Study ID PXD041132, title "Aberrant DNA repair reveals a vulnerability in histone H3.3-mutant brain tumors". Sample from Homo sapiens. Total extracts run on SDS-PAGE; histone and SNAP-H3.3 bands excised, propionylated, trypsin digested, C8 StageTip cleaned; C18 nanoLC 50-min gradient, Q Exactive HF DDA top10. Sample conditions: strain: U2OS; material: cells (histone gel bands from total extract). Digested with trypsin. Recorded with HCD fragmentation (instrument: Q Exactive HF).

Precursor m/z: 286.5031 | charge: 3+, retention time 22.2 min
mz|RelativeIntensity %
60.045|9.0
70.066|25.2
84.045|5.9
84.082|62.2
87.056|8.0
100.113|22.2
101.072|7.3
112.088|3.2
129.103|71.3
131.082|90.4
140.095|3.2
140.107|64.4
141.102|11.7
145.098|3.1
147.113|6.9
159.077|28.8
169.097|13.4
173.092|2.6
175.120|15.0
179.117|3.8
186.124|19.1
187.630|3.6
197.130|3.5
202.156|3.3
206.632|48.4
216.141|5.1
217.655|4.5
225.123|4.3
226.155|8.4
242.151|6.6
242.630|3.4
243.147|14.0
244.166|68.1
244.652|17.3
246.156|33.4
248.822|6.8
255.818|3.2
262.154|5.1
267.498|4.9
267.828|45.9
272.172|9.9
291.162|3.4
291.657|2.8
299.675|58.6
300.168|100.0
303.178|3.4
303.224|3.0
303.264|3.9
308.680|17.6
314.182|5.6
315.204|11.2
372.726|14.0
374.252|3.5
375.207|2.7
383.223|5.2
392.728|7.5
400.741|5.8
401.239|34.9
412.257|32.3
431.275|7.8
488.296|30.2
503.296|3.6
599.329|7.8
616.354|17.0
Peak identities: immonium Q-NH3 (84.05); immonium K-NH3 (84.08); immonium Q (101.07); immonium R-NH3 (112.09); y1 (175.12); y3-NH3 2+ (179.12); y3 2+ (187.63); y4 2+ (216.14); b2-NH3 (225.12); b2 (242.15); b5 2+ (242.63); internal-GGK (243.15); y5 2+ (244.65); y2 (246.16); y7 3+ (267.50); y6-NH3 2+ (300.17); y6 2+ (308.68); internal-GGKA (314.18); y3 (374.25); y7 2+ (400.74); y4 (431.28); y5 (488.30); y6-NH3 (599.33); y6 (616.35)
Candidate peptides: {"GK(prop)QGGKAR": 0.90}
Modifications: propionylation on K2
Precursor error: -0.5 ppm
Matched intensity: 33%
Backbone bonds with an ion: 7 of 7
Neutral mass: 856.487 Da